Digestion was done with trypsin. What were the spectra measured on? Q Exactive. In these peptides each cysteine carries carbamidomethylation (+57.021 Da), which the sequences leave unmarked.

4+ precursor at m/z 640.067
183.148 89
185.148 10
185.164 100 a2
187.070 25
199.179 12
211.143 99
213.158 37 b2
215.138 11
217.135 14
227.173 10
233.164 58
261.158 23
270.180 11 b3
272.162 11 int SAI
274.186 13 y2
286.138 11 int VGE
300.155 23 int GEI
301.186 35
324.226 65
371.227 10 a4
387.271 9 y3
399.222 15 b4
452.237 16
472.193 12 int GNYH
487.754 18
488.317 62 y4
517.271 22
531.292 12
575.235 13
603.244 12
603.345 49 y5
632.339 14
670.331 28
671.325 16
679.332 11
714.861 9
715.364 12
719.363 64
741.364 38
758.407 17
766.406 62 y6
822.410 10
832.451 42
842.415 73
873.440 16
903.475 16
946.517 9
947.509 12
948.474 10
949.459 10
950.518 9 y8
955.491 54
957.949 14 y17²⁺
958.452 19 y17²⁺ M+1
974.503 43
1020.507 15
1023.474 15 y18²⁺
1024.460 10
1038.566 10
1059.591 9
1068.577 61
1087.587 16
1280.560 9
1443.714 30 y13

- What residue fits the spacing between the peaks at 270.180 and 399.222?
  The spacing comes out at 129.042. That corresponds to glutamate (E), residue mass 129.043.

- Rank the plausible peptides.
  IVGEIMGNYHPHGDSAIYDTLVR, high, 99%

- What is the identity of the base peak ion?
  At m/z 185.164 the ion is a2, which denotes the first 2 residues (IV), charge 1+, minus CO.

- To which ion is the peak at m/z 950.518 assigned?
  m/z: 950.518 | Ion: y8 | Description: the last 8 residues (AIYDTLVR), charge 1+

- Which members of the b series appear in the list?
  b2, b3 and b4.